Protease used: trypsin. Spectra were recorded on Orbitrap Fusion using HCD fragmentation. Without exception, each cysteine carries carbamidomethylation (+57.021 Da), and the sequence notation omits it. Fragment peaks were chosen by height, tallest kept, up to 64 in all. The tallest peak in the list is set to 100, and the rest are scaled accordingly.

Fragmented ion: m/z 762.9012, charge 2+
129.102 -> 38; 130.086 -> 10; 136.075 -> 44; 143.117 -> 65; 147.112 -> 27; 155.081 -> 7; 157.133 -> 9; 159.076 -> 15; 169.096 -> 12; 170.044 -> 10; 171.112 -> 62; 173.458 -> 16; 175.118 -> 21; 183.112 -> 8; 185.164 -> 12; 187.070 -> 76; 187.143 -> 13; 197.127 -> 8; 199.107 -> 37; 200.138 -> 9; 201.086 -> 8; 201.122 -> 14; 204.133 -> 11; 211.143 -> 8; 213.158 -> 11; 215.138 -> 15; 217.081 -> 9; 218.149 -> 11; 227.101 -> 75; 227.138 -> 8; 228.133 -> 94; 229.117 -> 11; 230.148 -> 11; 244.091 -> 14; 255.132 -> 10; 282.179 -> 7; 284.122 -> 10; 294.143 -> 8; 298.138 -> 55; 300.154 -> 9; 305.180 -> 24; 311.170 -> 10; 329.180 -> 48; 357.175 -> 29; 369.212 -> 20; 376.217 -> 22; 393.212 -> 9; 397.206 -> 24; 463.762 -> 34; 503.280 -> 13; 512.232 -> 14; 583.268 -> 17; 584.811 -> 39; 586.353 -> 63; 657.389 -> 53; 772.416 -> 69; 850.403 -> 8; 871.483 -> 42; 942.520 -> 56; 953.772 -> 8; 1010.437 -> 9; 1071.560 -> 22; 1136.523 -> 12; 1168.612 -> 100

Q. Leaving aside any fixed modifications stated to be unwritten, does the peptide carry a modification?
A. The answer is no.

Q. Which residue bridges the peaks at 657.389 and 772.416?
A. The gap equals 115.027 and corresponds to aspartate (D), which has a residue mass of 115.027.

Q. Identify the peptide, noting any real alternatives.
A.
#1 GLGEPEAVDAPIASAK, 0.99

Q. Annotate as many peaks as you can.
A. 129.102 [y1-H2O]; 130.086 [y1-NH3]; 143.117 [a2]; 147.112 [y1]; 159.076 [internal-AS]; 169.096 [internal-AP]; 171.112 [b2]; 187.070 [internal-GE]; 199.107 [internal-EP-CO]; 200.138 [a3]; 201.086 [internal-EA]; 201.122 [y2-NH3]; 211.143 [internal-PI]; 218.149 [y2]; 227.101 [internal-EP]; 228.133 [b3]; 282.179 [internal-API]; 284.122 [internal-GEP]; 298.138 [internal-PEA]; 300.154 [internal-LGE]; 305.180 [y3]; 329.180 [a4]; 357.175 [b4]; 369.212 [internal-PIAS]; 376.217 [y4]; 397.206 [internal-LGEP]; 512.232 [internal-PEAVD]; 583.268 [b6]; 584.811 [y12++]; 586.353 [y6]; 657.389 [y7]; 772.416 [y8]; 871.483 [y9]; 942.520 [y10]; 1071.560 [y11]; 1168.612 [y12]

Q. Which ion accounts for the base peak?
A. m/z 1168.612 is due to y12, that is, the last 12 residues (PEAVDAPIASAK), charge 1+.

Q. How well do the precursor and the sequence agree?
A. +3.1 ppm, based on a calculated m/z of 762.8988.

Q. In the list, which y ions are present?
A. y1, y2, y3, y4, y6, y7, y8, y9, y10, y11 and y12.

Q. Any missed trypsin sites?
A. There are none.